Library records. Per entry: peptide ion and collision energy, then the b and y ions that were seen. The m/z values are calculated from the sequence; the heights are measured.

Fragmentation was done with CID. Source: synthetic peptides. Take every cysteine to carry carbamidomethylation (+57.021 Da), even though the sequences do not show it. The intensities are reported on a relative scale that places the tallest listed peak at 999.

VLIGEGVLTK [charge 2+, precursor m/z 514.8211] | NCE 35
> m=213.160 h=380 <b2>
> m=248.160 h=30 <y2>
> m=326.244 h=90 <b3>
> m=361.245 h=50 <y3>
> m=383.265 h=20 <b4>
> m=408.745 h=260 <y8^2+>
> m=460.313 h=20 <y4>
> m=465.287 h=40 <y9^2+>
> m=517.334 h=10 <y5>
> m=646.377 h=70 <y6>
> m=668.398 h=30 <b7>
> m=703.398 h=519 <y7>
> m=781.482 h=30 <b8>
> m=816.483 h=999 <y8>
> m=882.529 h=20 <b9>
> m=929.567 h=30 <y9>

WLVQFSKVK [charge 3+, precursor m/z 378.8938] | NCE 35
> m=147.113 h=41 <y1>
> m=231.158 h=20 <y4^2+>
> m=246.181 h=41 <y2>
> m=300.171 h=204 <b2>
> m=304.692 h=61 <y5^2+>
> m=368.721 h=163 <y6^2+>
> m=399.239 h=61 <b3>
> m=418.255 h=999 <y7^2+>
> m=445.250 h=41 <b7^2+>
> m=461.308 h=184 <y4>
> m=474.797 h=877 <y8^2+>
> m=494.784 h=82 <b8^2+>
> m=527.298 h=20 <b4>
> m=608.377 h=204 <y5>
> m=736.435 h=61 <y6>

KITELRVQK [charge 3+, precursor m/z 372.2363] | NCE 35
> m=147.113 h=50 <y1>
> m=242.186 h=20 <b2>
> m=322.216 h=999 <y5^2+>
> m=343.234 h=30 <b3>
> m=386.737 h=30 <y6^2+>
> m=420.769 h=80 <b7^2+>
> m=437.261 h=599 <y7^2+>
> m=472.277 h=190 <b4>
> m=484.798 h=190 <b8^2+>
> m=493.803 h=989 <y8^2+>
> m=530.341 h=30 <y4>
> m=643.425 h=20 <y5>
> m=772.468 h=10 <y6>
> m=840.530 h=10 <b7>

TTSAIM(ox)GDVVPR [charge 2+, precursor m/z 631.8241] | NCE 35
> m=203.103 h=64 <b2>
> m=272.172 h=850 <y2>
> m=361.172 h=85 <b4>
> m=371.240 h=595 <y3>
> m=395.200 h=42 <y7^2+>
> m=451.742 h=213 <y8^2+>
> m=470.309 h=213 <y4>
> m=474.256 h=170 <b5>
> m=487.260 h=106 <y9^2+>
> m=530.776 h=999 <y10^2+>
> m=581.300 h=255 <y11^2+>
> m=585.336 h=276 <y5>
> m=621.291 h=149 <b6>
> m=642.357 h=617 <y6>
> m=678.313 h=170 <b7>
> m=789.392 h=935 <y7>
> m=793.340 h=106 <b8>
> m=892.408 h=383 <b9>
> m=902.476 h=340 <y8>
> m=973.514 h=446 <y9>
> m=991.477 h=659 <b10>
> m=1060.546 h=276 <y10>

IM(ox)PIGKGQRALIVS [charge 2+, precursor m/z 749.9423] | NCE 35
> m=261.127 h=182 <b2>
> m=471.264 h=121 <b4>
> m=502.324 h=61 <y5>
> m=528.285 h=61 <b5>
> m=534.803 h=182 <b10^2+>
> m=591.345 h=121 <b11^2+>
> m=619.883 h=999 <y12^2+>
> m=647.887 h=363 <b12^2+>
> m=656.380 h=61 <b6>
> m=658.425 h=61 <y6>
> m=693.400 h=182 <y13^2+>
> m=697.421 h=545 <b13^2+>
> m=786.483 h=30 <y7>
> m=843.505 h=363 <y8>
> m=971.600 h=91 <y9>
> m=997.561 h=30 <b9>
> m=1028.621 h=303 <y10>
> m=1068.598 h=121 <b10>
> m=1181.682 h=61 <b11>
> m=1238.758 h=605 <y12>

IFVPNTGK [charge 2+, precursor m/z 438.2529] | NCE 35
> m=261.160 h=729 <b2>
> m=308.177 h=30 <y6^2+>
> m=360.228 h=310 <b3>
> m=516.278 h=819 <y5>
> m=615.346 h=999 <y6>
> m=762.414 h=90 <y7>